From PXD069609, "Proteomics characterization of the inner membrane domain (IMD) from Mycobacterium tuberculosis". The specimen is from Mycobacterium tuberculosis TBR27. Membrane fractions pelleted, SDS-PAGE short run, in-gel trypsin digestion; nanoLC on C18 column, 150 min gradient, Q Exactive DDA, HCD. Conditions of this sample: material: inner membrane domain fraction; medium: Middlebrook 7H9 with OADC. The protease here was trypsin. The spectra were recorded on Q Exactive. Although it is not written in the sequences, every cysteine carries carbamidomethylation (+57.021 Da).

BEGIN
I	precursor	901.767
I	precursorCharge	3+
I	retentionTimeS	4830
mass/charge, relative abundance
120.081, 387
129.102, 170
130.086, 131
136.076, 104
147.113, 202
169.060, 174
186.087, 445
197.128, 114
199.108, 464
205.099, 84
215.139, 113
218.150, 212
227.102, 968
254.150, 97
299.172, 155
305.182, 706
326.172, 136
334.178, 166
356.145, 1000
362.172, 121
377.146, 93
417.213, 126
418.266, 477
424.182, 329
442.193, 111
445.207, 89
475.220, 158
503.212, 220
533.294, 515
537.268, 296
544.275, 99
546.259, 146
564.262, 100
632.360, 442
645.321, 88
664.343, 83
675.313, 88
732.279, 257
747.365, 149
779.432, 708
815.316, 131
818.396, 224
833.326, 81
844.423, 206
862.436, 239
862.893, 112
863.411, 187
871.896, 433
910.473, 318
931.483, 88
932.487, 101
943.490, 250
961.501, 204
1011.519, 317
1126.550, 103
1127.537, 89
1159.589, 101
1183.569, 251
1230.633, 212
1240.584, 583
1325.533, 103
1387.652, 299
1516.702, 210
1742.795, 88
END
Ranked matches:
#1 GQLTEYGLVPEEFGGDTMFVDISAK [0.99]
Formula: C121H183N27O41S; From protein: Translation initiation factor IF-2 (infB, P9WKK1); Observed mass: 2702.279 Da; Order not fixed by the main ion series: G1-Q2, T4-L8, P10-E11
Interpreted peaks:
* 356.15 = internal PEE
* 227.10 = internal PE
* 779.43 = y7+
* 305.18 = y3+
* 1240.58 = y12+
* 533.29 = y5+
* 418.27 = y4+
* 199.11 = internal PE-CO
* 186.09 = b2+
* 632.36 = y6+
* 871.90 = y16++
* 120.08 = immonium F
* 910.47 = y8+
* 1011.52 = y9+
* 1387.65 = y13+
* 1183.57 = y11+
* 943.49 = b9-H2O+
* 862.44 = b8+
* 503.21 = internal PEEF
* 218.15 = y2+
* 1516.70 = y14+
* 844.42 = b8-H2O+
* 961.50 = b9+
* 147.11 = y1+
* 169.06 = b2-NH3+
* 129.10 = y1-H2O+
* 334.18 = internal YGL
* 299.17 = b3+
* 326.17 = internal VPE
* 130.09 = y1-NH3+
* 362.17 = internal FVD
* 197.13 = internal VP
* 215.14 = internal LT
* 862.89 = y16-H2O++
* 136.08 = immonium Y
* 1126.55 = y10+
* 377.15 = internal FGGD
* 1127.54 = y10+ M+1
* 1742.80 = y16+
* 205.10 = internal FG